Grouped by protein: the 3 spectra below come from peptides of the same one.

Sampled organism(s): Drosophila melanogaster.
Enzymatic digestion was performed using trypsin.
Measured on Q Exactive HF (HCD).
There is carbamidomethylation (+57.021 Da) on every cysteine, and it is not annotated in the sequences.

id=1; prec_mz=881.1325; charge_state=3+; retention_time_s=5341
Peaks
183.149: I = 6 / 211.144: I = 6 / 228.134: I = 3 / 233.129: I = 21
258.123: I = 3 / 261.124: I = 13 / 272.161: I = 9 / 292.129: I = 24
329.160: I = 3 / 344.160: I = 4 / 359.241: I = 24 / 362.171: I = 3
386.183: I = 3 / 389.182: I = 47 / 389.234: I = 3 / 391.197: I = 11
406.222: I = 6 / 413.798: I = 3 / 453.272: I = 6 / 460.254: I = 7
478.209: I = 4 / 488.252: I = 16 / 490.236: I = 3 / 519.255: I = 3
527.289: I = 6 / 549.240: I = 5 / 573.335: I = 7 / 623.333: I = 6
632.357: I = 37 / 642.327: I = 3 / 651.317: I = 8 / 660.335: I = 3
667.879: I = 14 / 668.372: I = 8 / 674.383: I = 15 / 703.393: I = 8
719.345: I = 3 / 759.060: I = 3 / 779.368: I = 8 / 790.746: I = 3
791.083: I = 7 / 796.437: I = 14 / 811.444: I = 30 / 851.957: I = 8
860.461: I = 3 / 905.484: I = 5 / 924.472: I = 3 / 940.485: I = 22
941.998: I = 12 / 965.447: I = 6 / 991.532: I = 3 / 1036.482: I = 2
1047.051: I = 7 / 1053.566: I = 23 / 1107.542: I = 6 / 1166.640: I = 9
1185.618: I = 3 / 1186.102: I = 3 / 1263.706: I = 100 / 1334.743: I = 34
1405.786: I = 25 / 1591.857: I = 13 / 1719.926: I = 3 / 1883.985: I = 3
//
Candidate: VATPYQVYQWAAPILEHTVDAIR
Reliability: 99%
Close rivals: n/a
Peak annotations: 359.241 (y3), 573.335 (y5), 674.383 (y6), 811.444 (y7), 406.222 (y7^2), 940.485 (y8), 1053.566 (y9), 527.289 (y9^2), 1166.640 (y10), 1263.706 (y11), 632.357 (y11^2), 1334.743 (y12), 667.879 (y12^2), 1405.786 (y13), 703.393 (y13^2), 1591.857 (y14), 796.437 (y14^2), 1719.926 (y15), 860.461 (y15^2), 941.998 (y16^2), 991.532 (y17^2), 1185.618 (y20^2), 790.746 (y20^3), 272.161 (b3), 660.335 (b6), 851.957 (y15-17^2), 1047.051 (y18-17^2), 642.327 (b6-18), 183.149 (PI-28 internal), 211.144 (PI internal), 228.134 (QV internal), 233.129 (PY-28 internal), 258.123 (WA internal), 261.124 (PY internal), 292.129 (YQ internal), 329.160 (WAA internal), 344.160 (TPY-18 internal), 362.171 (TPY internal), 386.183 (QWA internal), 389.182 (PYQ internal), 391.197 (YQV internal), 453.272 (PILE internal), 478.209 (YQW internal), 488.252 (PYQV internal), 519.255 (QVYQ internal), 651.317 (PYQVY internal), 779.368 (PYQVYQ internal), 791.083 (y20^3+i)

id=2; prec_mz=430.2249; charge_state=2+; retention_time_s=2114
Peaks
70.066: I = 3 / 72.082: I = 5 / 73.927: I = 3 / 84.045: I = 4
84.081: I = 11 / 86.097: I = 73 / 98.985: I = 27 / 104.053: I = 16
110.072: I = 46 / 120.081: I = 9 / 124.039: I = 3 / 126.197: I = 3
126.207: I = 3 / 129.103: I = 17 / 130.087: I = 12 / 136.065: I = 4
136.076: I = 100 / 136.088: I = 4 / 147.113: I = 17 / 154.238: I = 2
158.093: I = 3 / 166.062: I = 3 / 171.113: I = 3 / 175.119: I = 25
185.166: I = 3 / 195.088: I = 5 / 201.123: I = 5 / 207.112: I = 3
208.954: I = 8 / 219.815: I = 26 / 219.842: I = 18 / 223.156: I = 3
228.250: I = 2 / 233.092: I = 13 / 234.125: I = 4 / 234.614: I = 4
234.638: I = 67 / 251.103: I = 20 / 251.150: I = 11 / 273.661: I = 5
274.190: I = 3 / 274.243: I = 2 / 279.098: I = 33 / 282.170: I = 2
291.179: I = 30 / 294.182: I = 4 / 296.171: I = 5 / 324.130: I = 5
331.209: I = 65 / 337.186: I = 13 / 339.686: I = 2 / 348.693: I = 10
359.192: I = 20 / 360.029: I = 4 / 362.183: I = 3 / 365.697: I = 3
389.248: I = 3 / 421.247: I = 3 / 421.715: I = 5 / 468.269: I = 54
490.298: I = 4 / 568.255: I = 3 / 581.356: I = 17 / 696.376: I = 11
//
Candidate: YDLHGVR
Reliability: 99%
Close rivals: n/a
Peak annotations: 175.119 (y1), 274.190 (y2), 331.209 (y3), 468.269 (y4), 234.638 (y4^2), 581.356 (y5), 291.179 (y5^2), 696.376 (y6), 348.693 (y6^2), 279.098 (b2), 158.093 (y1-17), 339.686 (y6-18^2), 568.255 (b5-18), 251.103 (a2), 421.715 (precursor-17^2), 195.088 (HG internal), 223.156 (LH-28 internal), 251.150 (LH internal), 72.082 (imm. V), 86.097 (imm. L/I), 110.072 (imm. H), 136.076 (imm. Y)

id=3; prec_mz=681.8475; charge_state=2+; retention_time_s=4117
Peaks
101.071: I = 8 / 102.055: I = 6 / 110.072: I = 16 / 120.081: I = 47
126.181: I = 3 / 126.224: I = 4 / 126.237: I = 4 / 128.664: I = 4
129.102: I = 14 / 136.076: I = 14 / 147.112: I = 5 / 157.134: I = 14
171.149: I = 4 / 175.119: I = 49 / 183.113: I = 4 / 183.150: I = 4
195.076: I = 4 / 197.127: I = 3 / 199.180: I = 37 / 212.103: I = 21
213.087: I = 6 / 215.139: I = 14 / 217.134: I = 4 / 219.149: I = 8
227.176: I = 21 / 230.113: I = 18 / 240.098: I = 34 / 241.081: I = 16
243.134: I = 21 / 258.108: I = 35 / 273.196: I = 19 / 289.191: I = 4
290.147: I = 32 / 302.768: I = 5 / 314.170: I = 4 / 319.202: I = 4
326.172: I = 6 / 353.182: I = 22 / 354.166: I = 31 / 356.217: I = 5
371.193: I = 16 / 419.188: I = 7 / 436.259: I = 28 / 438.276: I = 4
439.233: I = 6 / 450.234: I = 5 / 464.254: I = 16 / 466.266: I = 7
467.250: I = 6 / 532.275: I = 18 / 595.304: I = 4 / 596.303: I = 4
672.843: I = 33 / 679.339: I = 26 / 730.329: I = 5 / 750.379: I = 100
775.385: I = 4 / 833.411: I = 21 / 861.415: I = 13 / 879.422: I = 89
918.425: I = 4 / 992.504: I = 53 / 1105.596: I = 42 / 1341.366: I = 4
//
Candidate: QELLEAFIEDR
Reliability: 99%
Close rivals: n/a
Peak annotations: 175.119 (y1), 290.147 (y2), 419.188 (y3), 532.275 (y4), 679.339 (y5), 750.379 (y6), 879.422 (y7), 992.504 (y8), 1105.596 (y9), 258.108 (b2), 371.193 (b3), 861.415 (y7-18), 240.098 (b2-18), 241.081 (b2-17), 353.182 (b3-18), 354.166 (b3-17), 466.266 (b4-18), 467.250 (b4-17), 595.304 (b5-18), 101.071 (a1), 230.113 (a2), 672.843 (precursor-18^2), 199.180 (LL-28 internal), 215.139 (EL-28 internal), 227.176 (LL internal), 243.134 (EL internal), 314.170 (LEA internal), 356.217 (ELL internal), 102.055 (imm. E), 120.081 (imm. F)

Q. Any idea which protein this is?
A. Protein clueless (clu, A1ZAB5).

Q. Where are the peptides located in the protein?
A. VATPYQVYQWAAPILEHTVDAIR (402-424), YDLHGVR (540-546), QELLEAFIEDR (695-705).

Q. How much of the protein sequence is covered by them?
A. Coverage by residue: 41 of 1448 (3%).